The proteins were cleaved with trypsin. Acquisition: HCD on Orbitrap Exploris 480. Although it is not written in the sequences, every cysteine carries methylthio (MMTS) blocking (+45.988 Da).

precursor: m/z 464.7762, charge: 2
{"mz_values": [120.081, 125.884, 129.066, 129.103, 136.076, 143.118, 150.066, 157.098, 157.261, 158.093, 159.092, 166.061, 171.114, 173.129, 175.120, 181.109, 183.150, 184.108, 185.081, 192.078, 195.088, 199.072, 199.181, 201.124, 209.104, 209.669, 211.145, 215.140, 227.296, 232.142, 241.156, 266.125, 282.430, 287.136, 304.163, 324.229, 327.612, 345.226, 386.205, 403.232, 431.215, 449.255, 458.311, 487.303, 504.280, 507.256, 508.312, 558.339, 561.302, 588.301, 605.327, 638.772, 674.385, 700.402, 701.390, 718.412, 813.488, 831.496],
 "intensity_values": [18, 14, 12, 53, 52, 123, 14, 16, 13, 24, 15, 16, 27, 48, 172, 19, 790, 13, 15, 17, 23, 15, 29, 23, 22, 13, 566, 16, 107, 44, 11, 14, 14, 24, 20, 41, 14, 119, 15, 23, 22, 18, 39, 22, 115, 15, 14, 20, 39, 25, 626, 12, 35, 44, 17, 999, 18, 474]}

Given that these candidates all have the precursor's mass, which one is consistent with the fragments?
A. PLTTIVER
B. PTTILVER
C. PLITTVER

Answer: C, PLITTVER. The number of matched b and y ions is 6 for A, 4 for B and 9 for C.

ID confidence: 99%
Fragment matches: 175.12 is y1 +R; 304.16 is y2 +E; 403.23 is y3 +V; 504.28 is y4 +T; 605.33 is y5 +T; 718.41 is y6 +I; 831.50 is y7 +L; 211.15 is b2 +PL; 324.23 is b3 +I; 158.09 is y1-17; 287.14 is y2-17; 386.21 is y3-17; 588.30 is y5-17; 700.40 is y6-18; 701.39 is y6-17; 813.49 is y7-18; 508.31 is b5-18; 183.15 is a2; 173.13 is int TV-28; 201.12 is int TV; 215.14 is int IT; 431.22 is int TTVE